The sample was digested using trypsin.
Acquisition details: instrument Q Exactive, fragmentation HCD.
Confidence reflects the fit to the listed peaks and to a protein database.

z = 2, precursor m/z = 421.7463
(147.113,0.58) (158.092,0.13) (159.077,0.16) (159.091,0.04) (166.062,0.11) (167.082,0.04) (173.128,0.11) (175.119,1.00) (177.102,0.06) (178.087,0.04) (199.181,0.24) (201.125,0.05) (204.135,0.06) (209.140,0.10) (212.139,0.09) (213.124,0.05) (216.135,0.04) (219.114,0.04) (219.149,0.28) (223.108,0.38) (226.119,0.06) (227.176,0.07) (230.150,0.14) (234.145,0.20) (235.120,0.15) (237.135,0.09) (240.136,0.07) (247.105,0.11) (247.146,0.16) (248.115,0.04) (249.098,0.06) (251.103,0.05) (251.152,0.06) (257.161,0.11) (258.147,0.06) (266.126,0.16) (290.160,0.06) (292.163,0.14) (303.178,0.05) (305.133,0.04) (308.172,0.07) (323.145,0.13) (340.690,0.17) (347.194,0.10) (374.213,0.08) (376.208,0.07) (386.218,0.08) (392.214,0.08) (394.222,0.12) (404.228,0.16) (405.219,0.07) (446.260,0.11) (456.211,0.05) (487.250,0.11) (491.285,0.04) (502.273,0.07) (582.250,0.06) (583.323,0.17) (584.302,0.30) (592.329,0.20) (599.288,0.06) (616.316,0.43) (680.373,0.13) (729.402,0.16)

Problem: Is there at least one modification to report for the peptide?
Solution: No, none to report.

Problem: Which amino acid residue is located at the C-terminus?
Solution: Arginine, R.

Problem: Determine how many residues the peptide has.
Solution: The peptide is 7 residues long.

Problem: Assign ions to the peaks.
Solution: 158.092 -> y(1)-NH3 | 175.119 -> y(1) | 199.181 -> a(2) | 227.176 -> b(2) | 303.178 -> y(2) | 374.213 -> y(3) | 502.273 -> y(4) | 599.288 -> y(5)-NH3 | 616.316 -> y(5) | 729.402 -> y(6)

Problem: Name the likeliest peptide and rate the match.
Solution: ILNQAQR
Match probability: 0.99

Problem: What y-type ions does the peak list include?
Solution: y1, y2, y3, y4, y5 and y6.